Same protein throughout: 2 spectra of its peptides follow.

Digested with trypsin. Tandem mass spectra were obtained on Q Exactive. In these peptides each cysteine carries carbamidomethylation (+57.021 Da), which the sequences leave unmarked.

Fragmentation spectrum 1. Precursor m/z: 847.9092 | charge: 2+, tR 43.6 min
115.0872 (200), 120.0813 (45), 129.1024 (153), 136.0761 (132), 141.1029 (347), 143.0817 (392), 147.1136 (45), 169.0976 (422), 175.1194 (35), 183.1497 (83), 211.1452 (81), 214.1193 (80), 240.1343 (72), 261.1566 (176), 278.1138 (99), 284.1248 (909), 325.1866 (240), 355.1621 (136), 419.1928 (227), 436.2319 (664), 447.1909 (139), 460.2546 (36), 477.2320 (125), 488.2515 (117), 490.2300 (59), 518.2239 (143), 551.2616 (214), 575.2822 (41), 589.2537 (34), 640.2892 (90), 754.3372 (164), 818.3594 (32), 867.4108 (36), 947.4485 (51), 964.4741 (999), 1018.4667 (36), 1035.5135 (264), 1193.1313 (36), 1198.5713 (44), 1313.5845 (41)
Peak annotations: {"a2": 115.0872, "y1-H2O": 129.1024, "imm. Y": 136.0761, "b2": 143.0817, "y1": 147.1136, "b3": 214.1193, "int. AAP": 240.1343, "y2": 261.1566, "int. PAD": 284.1248, "int. PLN": 325.1866, "int. APAD": 355.1621, "int. PADY": 447.1909, "y4": 477.2320, "int. PLNY": 488.2515, "int. PADYA": 518.2239, "int. PLNYS": 575.2822, "y5": 640.2892, "y6": 754.3372, "y7": 867.4108, "y8-NH3": 947.4485, "y8": 964.4741, "y9": 1035.5135, "y10": 1198.5713, "y11": 1313.5845}
Possible peptides:
1) AAAPADYAPLNYSENK 99%

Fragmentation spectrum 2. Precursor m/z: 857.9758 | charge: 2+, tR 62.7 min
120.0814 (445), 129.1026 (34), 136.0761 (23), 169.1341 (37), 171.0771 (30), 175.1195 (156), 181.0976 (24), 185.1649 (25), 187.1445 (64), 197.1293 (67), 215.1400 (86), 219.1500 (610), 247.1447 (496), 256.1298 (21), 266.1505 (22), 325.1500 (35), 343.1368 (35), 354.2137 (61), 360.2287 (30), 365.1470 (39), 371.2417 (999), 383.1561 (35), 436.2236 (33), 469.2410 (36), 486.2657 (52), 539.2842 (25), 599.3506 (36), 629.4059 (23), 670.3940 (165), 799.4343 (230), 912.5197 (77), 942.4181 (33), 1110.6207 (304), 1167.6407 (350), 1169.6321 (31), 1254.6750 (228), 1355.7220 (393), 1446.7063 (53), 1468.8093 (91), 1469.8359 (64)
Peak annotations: {"imm. F": 120.0814, "int. PV-CO": 169.1341, "y1": 175.1195, "int. IT-CO": 187.1445, "int. PV": 197.1293, "int. IT": 215.1400, "a2": 219.1500, "b2": 247.1447, "int. GPT": 256.1298, "y3-NH3": 354.2137, "b3": 360.2287, "y3": 371.2417, "y4-NH3": 469.2410, "y4": 486.2657, "y5": 599.3506, "y6": 670.3940, "y7": 799.4343, "y8": 912.5197, "y10": 1110.6207, "y11": 1167.6407, "y12": 1254.6750, "y13": 1355.7220, "y14": 1468.8093}
Possible peptides:
1) FVITSGPTIEAIDPVR 99%

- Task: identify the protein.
  Coenzyme A biosynthesis bifunctional protein CoaBC (coaBC, A0A0B7GVH2, Treponema phagedenis).

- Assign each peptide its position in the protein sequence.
  FVITSGPTIEAIDPVR (189-204), AAAPADYAPLNYSENK (272-287).

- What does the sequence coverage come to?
  32 of 401 residues; coverage 8%.